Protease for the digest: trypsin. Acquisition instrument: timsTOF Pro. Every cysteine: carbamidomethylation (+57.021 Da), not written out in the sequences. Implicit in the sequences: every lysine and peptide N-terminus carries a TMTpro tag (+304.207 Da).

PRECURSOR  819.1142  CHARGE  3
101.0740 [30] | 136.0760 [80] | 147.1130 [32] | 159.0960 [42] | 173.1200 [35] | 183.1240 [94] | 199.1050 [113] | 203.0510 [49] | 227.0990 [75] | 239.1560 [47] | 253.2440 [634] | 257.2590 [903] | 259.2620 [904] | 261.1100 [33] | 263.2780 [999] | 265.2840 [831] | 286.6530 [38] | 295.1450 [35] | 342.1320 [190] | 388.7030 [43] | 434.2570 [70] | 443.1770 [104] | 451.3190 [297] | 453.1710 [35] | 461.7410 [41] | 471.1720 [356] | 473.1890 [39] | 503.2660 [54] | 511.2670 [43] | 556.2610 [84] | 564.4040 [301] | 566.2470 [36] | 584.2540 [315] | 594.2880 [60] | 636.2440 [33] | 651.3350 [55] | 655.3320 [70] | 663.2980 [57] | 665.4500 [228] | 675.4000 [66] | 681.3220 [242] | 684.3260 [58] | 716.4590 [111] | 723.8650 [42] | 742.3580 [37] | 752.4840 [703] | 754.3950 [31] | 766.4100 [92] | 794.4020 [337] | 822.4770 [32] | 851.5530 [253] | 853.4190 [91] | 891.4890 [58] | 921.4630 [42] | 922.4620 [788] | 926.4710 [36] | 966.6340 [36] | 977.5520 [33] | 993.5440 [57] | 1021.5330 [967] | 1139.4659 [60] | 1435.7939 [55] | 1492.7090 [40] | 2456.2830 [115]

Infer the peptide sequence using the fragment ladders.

With a charge of 3+, the precursor at m/z 819.1142 amounts to 2454.321 Da as a neutral molecule.

y ladder, starting at 19.018 for water plus a proton, read from the C-terminus:
y1 451.3190: +432.3012 = K(+304.21)
y2 564.4040: +113.0850 = L/I
y3 665.4500: +101.0460 = T
y4 752.4840: +87.0340 = S
y5 851.5530: +99.0690 = V
Going from the last y ion to the whole peptide (MH+): 1603.78 = a gap (residues unknown)

The b-ion series, read from the N-terminus, with a start of 1.007 (one proton):
b1 434.2570: +433.2497 = E with the terminal +304.21
b2 594.2880: +160.0310 = C(+57.02)
b3 681.3220: +87.0340 = S
b4 794.4020: +113.0800 = L/I
b5 922.4620: +128.0600 = Q
b6 1021.5330: +99.0710 = V

Between the cleavages of b 1021.5330 and y 851.5530, by the precursor mass: 583.25 = a gap (residues unknown)

Partial sequence: ECSLQV(583.25 Da)VSTLK. Leu and Ile weigh the same, so both are written L.

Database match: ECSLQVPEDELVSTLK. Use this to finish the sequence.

583.25 Da is PEDEL, whose residues add up to 583.249.
Its calculated mass is 2454.317 Da, and the precursor gives 2454.321.

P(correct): 0.99
Identified fragments: 1021.5330 -> b6 | 922.4620 -> b5 | 752.4840 -> y4 | 471.1720 -> int PEDE | 794.4020 -> b4 | 584.2540 -> int PEDEL | 564.4040 -> y2 | 451.3190 -> y1 | 851.5530 -> y5 | 681.3220 -> b3 | 665.4500 -> y3 | 342.1320 -> int PED | 766.4100 -> a4 | 434.2570 -> b1 | 594.2880 -> b2